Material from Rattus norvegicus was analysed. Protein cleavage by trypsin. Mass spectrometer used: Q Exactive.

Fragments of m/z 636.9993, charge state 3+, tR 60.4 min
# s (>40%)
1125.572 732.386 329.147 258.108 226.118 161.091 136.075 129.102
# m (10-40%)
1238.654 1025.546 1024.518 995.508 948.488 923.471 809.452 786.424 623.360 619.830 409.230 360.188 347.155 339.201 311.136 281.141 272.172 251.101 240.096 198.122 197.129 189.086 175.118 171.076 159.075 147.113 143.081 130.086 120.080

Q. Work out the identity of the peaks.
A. 175.12 y1, 272.17 y2, 409.23 y3, 623.36 y5, 786.42 y6, 923.47 y7, 1024.52 y8, 1125.57 y9, 1238.65 y10, 619.83 y10^2+, 732.39 y12^2+, 189.09 b2, 347.16 b4, 171.08 b2-18, 258.11 b3-18, 329.15 b4-18, 161.09 a2, 159.08 internal SA, 197.13 internal VP, 198.12 internal PQ-28, 226.12 internal PQ, 339.20 internal PQI, 136.08 Y immonium

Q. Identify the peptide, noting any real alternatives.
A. STSAVPQITTHYTIHPR, probability 0.99

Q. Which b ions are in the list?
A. b2 and b4.

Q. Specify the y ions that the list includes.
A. y1, y2, y3, y5, y6, y7, y8, y9, y10 and y12.

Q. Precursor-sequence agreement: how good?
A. The calculated m/z is 637.0024, so the error is -4.9 ppm.

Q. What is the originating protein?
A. Electron transfer flavoprotein-ubiquinone oxidoreductase, mitochondrial (Etfdh, Q6UPE1), residues 34 to 50.